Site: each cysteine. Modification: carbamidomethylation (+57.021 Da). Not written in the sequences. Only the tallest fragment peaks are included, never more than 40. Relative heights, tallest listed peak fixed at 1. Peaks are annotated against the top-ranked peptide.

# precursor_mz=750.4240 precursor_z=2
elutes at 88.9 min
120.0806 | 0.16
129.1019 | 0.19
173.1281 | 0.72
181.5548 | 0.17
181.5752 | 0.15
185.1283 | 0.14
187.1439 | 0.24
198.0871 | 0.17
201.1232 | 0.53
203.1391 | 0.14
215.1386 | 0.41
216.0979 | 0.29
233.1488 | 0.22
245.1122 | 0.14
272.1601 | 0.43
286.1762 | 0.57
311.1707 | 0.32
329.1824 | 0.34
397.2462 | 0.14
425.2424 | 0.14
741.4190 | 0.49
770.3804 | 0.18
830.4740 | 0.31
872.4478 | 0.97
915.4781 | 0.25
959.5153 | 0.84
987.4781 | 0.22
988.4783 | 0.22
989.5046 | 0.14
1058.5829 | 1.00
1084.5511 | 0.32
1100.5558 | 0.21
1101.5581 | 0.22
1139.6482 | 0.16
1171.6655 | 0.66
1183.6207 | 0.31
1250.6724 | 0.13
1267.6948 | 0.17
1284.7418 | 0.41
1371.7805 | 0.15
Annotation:
y2: 233.1488
y8: 830.4740
y9: 959.5153
y10: 1058.5829
y11: 1171.6655
y12: 1284.7418
y13: 1371.7805
b2: 216.0979
b3: 329.1824
b10: 1139.6482
b12: 1267.6948
y2-H2O: 215.1386
y3-H2O: 286.1762
b2-H2O: 198.0871
b3-H2O: 311.1707
b4-NH3: 425.2424
b12-NH3: 1250.6724
p-H2O 2+: 741.4190
SL-CO internal: 173.1281
LA internal: 185.1283
SL internal: 201.1232
Best match: QSLLVEERLAGATL
How sure: 0.99
Modifications: none | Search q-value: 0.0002 | Protein: ADP-ribosylation factor-like protein 2 (ARL2, P36404)

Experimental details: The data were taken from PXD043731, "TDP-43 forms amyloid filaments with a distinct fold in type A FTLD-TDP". Origin (species): Homo sapiens. enzyme=chymotrypsin. Note that the data were acquired on Orbitrap Eclipse with HCD fragmentation.